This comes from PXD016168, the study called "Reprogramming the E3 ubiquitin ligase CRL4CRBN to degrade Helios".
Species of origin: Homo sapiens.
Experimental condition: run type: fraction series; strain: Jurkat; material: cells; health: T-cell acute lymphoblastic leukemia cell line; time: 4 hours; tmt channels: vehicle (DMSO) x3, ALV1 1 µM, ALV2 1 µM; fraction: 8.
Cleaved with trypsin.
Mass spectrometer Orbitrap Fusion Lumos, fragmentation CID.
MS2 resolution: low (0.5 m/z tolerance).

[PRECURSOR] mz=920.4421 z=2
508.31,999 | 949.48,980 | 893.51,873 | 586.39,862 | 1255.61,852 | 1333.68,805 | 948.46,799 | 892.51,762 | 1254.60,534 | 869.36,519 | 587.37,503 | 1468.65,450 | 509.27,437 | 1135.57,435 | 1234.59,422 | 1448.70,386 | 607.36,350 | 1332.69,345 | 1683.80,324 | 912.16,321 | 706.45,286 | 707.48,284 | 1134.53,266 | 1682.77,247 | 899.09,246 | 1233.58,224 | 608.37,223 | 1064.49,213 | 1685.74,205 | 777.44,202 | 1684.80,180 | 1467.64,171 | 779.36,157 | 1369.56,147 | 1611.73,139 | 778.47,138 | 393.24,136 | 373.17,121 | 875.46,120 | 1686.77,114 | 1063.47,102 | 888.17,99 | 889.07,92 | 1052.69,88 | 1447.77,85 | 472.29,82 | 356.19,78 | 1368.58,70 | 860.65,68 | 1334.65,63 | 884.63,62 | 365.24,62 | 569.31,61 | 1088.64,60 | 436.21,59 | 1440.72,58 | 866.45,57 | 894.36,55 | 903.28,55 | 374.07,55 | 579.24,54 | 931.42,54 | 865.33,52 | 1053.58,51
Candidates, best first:
1. [TMT6plex]-YDVVADC[Carbamidomethyl]SDNVPTR [99%]
Formula: C74[13C]4H123N20[15N]O28S | Protein match: Adenylyltransferase and sulfurtransferase MOCS3 (MOCS3, O95396) | Position in protein: 173-186 | Protein's organism: Homo sapiens | Measured neutral mass: 1838.870 Da | Order taken from the database: S8-D9, P12-R14
Explained peaks: 356.19 y3-NH3; 365.24 a1; 373.17 y3; 393.24 b1; 472.29 y4; 508.31 b2; 509.27 b2 13C; 569.31 y5-NH3; 579.24 a3; 586.39 y5; 607.36 b3; 706.45 b4; 777.44 b5; 875.46 b6-NH3; 892.51 b6; 931.42 y8-NH3; 948.46 y8; 1052.69 b7; 1053.58 b7 13C; 1063.47 y9; 1134.53 y10; 1233.58 y11; 1254.60 b9; 1332.69 y12; 1368.58 b10; 1447.77 y13; 1467.64 b11